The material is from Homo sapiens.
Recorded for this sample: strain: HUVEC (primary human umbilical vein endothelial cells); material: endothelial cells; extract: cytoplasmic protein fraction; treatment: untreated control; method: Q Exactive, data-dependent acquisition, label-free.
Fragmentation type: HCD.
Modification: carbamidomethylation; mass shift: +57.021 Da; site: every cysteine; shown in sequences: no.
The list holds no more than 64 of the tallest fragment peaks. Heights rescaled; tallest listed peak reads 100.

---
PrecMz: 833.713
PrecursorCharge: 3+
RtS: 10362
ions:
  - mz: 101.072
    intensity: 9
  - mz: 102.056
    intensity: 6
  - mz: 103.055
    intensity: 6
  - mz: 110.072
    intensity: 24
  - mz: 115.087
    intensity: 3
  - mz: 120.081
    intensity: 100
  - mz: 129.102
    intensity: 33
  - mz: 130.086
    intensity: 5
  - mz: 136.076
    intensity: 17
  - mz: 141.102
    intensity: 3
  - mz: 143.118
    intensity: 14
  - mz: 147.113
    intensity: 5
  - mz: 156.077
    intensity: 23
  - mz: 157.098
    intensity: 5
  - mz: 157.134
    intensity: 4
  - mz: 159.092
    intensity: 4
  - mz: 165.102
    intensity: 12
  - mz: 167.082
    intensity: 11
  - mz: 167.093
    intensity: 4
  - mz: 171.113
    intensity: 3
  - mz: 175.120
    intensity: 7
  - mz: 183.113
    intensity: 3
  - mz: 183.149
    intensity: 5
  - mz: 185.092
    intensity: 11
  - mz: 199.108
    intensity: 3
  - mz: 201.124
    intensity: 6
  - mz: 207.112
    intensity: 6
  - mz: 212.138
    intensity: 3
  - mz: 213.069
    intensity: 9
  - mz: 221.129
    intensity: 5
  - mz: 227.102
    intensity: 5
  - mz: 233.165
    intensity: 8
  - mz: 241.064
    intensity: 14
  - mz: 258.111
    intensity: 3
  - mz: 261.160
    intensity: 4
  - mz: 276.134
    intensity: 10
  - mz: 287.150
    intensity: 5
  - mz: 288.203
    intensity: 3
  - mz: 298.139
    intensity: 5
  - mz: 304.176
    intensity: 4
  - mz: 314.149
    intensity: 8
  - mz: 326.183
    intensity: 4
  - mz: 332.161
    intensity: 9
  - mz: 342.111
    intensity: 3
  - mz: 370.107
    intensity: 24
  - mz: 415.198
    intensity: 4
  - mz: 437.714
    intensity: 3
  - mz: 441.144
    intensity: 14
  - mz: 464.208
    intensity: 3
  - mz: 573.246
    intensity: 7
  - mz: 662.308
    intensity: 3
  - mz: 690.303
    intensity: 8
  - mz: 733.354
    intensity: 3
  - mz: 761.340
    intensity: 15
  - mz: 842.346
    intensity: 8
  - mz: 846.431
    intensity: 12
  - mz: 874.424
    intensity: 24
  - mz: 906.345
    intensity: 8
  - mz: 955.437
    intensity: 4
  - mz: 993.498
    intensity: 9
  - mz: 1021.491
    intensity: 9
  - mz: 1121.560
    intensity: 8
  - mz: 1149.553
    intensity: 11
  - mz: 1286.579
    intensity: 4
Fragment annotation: 101.072 [imm(Q)], 102.056 [imm(E)], 110.072 [imm(H)], 120.081 [imm(F)], 143.118 [LG-CO internal], 156.077 [y1], 157.098 [PS-CO internal], 167.082 [PS-H2O internal], 171.113 [LG internal], 185.092 [PS internal], 199.108 [PE-CO internal], 227.102 [PE internal], 233.165 [LF-CO internal], 261.160 [LF internal], 276.134 [FQ internal], 287.150 [b2-NH3], 298.139 [PEA internal], 304.176 [b2], 314.149 [PSF-H2O internal], 326.183 [y3], 332.161 [PSF internal], 437.714 [b7²⁺], 464.208 [b3], 573.246 [y5], 662.308 [a5], 690.303 [b5], 761.340 [b6], 842.346 [y8-CH4SO], 846.431 [a7], 874.424 [b7], 906.345 [y8], 955.437 [b16-NH3²⁺], 993.498 [a8], 1021.491 [b8], 1121.560 [a9], 1149.553 [b9], 1286.579 [y12-CH4SO]
Proposed peptides:
1. FRCPEALFQPSFLGM[Oxidation]ESCGIH, 0.99
Chemical formula: C110H163N29O32S3 | Calculated monoisotopic mass: 2498.1181 Da | Bond coverage: 11 of 20 | Residues the ladder does not order: F1-R2, P4-E5, P10-L13, G14-E16, S17-C18, G19-I20